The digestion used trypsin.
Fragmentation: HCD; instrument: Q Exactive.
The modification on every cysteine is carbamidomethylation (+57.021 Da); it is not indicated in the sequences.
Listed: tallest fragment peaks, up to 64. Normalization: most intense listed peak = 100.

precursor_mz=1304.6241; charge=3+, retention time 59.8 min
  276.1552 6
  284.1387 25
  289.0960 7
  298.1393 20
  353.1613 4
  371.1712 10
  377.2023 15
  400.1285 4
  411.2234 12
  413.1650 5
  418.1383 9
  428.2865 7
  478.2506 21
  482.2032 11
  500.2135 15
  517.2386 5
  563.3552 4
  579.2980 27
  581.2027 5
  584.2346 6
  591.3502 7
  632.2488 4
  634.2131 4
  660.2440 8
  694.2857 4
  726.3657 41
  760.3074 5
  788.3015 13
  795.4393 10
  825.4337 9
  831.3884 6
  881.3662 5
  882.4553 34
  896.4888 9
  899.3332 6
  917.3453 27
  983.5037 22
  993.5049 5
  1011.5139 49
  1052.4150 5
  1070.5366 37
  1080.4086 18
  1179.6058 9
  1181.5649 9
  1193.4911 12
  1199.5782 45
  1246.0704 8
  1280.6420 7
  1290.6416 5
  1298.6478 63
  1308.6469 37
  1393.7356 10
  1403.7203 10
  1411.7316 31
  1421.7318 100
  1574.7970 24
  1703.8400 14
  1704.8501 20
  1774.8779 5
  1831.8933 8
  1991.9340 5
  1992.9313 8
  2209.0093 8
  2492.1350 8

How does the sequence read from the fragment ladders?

A precursor at m/z 1304.6241 with charge 3+ means a neutral mass of 3910.850 Da.

The y series goes from the C-terminus, and its starting value is water plus a proton (19.018):
y2 276.1552: +257.1374 = a gap, perhaps E + K, or R + T
y3 377.2023: +101.0471 = T
y4 478.2506: +101.0483 = T
y5 579.2980: +101.0474 = T
y6 726.3657: +147.0677 = F
y7 825.4337: +99.0680 = V
y8 882.4553: +57.0216 = G
y9 983.5037: +101.0484 = T
y10 1070.5366: +87.0329 = S
y11 1199.5782: +129.0416 = E
y12 1298.6478: +99.0696 = V
y13 1411.7316: +113.0838 = L/I
y14 1574.7970: +163.0654 = Y
y15 1703.8400: +129.0430 = E
y16 1774.8779: +71.0379 = A
y17 1831.8933: +57.0154 = G
y18 1991.9340: +160.0407 = C(+57.02)
Intact peptide (MH+) less the final y ion: 1919.92 = an unassigned stretch

b series from the N-terminal end, starting value H+ (1.007):
b ion 428.2865: +427.2792 = an unassigned stretch
b ion 591.3502: +163.0637 = Y
b ion 795.4393: +204.0891 = a gap, perhaps F + G
b ion 896.4888: +101.0495 = T
b ion 1011.5139: +115.0251 = D
b ion 1179.6058: +168.0919 = a gap, perhaps A + P
b ion 1308.6469: +129.0411 = E
b ion 1421.7318: +113.0849 = L/I
b ion 1704.8501: +283.1183 = a gap, perhaps P + W
b ion 2209.0093: +504.1592 = an unassigned stretch

Joining the ladders at b 1704.8501 and y 1991.9340: 216.08 = a gap, perhaps D + T, or E + S

Sequence with mass gaps: [427.2792]Y[204.0891]TD[168.0919]EL[283.1183][216.08]CGAEYLVESTGVFTTT[257.1374]. Mass does not tell L from I, so L stands for either.

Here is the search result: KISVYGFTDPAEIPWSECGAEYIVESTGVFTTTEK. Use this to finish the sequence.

427.2792 = KISV (calculated 427.279)
204.0891 = GF (calculated 204.090)
168.0919 = PA (calculated 168.090)
283.1183 = PW (calculated 283.132)
216.08 = SE (calculated 216.075)
257.1374 = EK (calculated 257.138)
Its calculated mass is 3910.850 Da, and the precursor gives 3910.850.

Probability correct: 99%
Matched peaks:
- y2, 276.1552
- internal-PW, 284.1387
- internal-CGA, 289.0960
- internal-PAE, 298.1393
- internal-PWS-H2O, 353.1613
- internal-PWS, 371.1712
- y3, 377.2023
- internal-PAEI, 411.2234
- internal-DPAE, 413.1650
- internal-ECGA, 418.1383
- b4, 428.2865
- y4, 478.2506
- internal-PWSE, 500.2135
- a5, 563.3552
- y5, 579.2980
- b5, 591.3502
- internal-PWSEC, 660.2440
- y6, 726.3657
- b7, 795.4393
- y7, 825.4337
- y8, 882.4553
- b8, 896.4888
- y9, 983.5037
- b9-H2O, 993.5049
- b9, 1011.5139
- y10, 1070.5366
- b11, 1179.6058
- y11-H2O, 1181.5649
- y11, 1199.5782
- y22++, 1246.0704
- y12-H2O, 1280.6420
- b12-H2O, 1290.6416
- y12, 1298.6478
- b12, 1308.6469
- a13, 1393.7356
- b13-H2O, 1403.7203
- y13, 1411.7316
- b13, 1421.7318
- y14, 1574.7970
- y15, 1703.8400
- b15, 1704.8501
- y16, 1774.8779
- y17, 1831.8933
- y18, 1991.9340
- y18 isotope, 1992.9313
- b20, 2209.0093